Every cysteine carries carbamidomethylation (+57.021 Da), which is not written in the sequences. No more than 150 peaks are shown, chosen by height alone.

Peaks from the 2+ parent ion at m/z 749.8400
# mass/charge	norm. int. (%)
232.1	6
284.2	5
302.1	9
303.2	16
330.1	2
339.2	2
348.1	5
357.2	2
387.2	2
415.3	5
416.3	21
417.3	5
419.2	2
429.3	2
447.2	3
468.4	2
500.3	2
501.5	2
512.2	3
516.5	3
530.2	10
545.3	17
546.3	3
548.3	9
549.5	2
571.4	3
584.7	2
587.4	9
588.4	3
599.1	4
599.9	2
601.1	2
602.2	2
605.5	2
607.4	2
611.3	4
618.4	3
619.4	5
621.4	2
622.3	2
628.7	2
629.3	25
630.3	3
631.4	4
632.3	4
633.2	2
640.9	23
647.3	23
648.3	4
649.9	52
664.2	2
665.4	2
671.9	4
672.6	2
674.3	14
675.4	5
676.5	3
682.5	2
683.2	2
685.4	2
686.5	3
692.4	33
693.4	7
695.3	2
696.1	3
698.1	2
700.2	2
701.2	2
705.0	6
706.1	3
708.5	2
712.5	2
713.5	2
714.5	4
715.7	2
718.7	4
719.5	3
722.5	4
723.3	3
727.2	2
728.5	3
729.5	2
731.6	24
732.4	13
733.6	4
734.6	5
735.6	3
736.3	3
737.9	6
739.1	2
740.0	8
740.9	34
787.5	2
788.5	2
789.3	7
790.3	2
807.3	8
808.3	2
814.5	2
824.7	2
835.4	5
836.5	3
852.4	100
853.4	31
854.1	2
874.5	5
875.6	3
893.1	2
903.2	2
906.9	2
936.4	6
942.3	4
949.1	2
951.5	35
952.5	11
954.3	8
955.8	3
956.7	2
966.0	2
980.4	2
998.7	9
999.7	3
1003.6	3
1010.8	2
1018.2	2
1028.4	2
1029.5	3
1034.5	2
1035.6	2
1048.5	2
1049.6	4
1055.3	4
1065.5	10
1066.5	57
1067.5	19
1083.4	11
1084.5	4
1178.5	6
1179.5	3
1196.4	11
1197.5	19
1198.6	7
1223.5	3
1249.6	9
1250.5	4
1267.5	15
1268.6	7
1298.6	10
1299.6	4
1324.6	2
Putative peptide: AETMDVCFELAGR (0.99)
Mods: only the fixed ones; Molecular formula: C62H99N17O22S2; Monoisotopic mass: 1497.6592 Da; Mass error: +4.2 ppm; Intensity explained: 69%; Cleavages seen: 11 of 12; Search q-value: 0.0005; Neutral mass: 1497.665 Da
Annotation: 232.1: y2; 303.2: y3; 416.3: y4; 545.3: y5; 692.4: y6; 852.4: y7; 951.5: y8; 1066.5: y9; 1197.5: y10; 1298.6: y11; 649.9: y11++; 302.1: b3; 548.3: b5; 647.3: b6; 807.3: b7; 954.3: b8; 1083.4: b9; 1196.4: b10; 1267.5: b11; 1324.6: b12; 674.3: y6-H2O; 835.4: y7-NH3; 1048.5: y9-H2O; 640.9: y11-H2O++; 284.2: b3-H2O; 530.2: b5-H2O; 629.3: b6-H2O; 789.3: b7-H2O; 936.4: b8-H2O; 1065.5: b9-H2O; 1178.5: b10-H2O; 1249.6: b11-H2O; 740.9: p-H2O++; 417.3: y4 isotope; 546.3: y5 isotope; 549.5: b5 isotope; 630.3: b6-H2O isotope; 648.3: b6 isotope; 693.4: y6 isotope; 790.3: b7-H2O isotope; 808.3: b7 isotope; 836.5: y7-NH3 isotope; 853.4: y7 isotope; 952.5: y8 isotope; 1067.5: y9 isotope; 1084.5: b9 isotope; 1198.6: y10 isotope; 1250.5: b11-H2O isotope; 1268.6: b11 isotope; 1299.6: y11 isotope

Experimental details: organism=Mycobacterium tuberculosis variant bovis BCG. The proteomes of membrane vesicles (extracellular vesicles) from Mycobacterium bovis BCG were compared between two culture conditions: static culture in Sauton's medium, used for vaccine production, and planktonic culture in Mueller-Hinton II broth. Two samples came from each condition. The sample: strain: BCG; material: membrane vesicles; extract: SDS-PAGE in-gel tryptic digest. The sample was digested using trypsin. Spectrometer: LTQ Orbitrap Velos Pro. Fragment tolerance: 0.5 m/z.